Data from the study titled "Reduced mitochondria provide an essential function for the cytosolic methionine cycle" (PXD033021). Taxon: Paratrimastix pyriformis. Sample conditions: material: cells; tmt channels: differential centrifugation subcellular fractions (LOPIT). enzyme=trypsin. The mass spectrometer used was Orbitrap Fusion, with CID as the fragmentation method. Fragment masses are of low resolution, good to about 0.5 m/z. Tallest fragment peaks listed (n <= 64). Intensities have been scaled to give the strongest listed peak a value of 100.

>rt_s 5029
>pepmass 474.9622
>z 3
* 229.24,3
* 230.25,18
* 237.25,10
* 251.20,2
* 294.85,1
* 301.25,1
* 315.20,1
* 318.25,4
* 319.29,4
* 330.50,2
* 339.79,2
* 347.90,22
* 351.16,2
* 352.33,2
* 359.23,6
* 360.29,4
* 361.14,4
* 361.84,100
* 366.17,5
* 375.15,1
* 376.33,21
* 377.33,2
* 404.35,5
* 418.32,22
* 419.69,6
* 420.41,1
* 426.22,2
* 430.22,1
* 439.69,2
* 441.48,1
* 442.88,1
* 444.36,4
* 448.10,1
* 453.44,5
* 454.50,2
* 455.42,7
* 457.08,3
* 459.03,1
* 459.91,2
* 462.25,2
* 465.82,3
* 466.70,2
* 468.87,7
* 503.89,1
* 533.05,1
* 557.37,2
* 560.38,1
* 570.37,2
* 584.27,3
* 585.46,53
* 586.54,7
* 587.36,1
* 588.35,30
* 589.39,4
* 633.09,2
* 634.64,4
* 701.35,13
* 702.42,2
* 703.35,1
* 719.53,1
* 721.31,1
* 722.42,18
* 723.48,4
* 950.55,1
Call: [TMT6plex]-ELLHIDPK[TMT6plex]
Probability correct: 99%
Elemental formula: C60[13C]8H113N13[15N]2O17
Calculated mass: 1421.8648 Da
Error: -0.0 ppm
Protein's organism: Paratrimastix pyriformis
Neutral mass: 1421.865 Da
Cleavage: one end was not made by the enzyme
Order taken from the database: E1-L3
Peaks accounted for: b4++ = 361.84, b3 = 585.46, y3 = 588.35, b5++ = 418.32, y1 = 376.33, b4 = 722.42, y4 = 701.35, y2++ = 237.25, b3 iso1 = 586.54, y5++ = 419.69, y3 iso1 = 589.39, b4 iso1 = 723.48, a2 = 444.36, y4 iso1 = 702.42, y4++ = 351.16, y1 iso1 = 377.33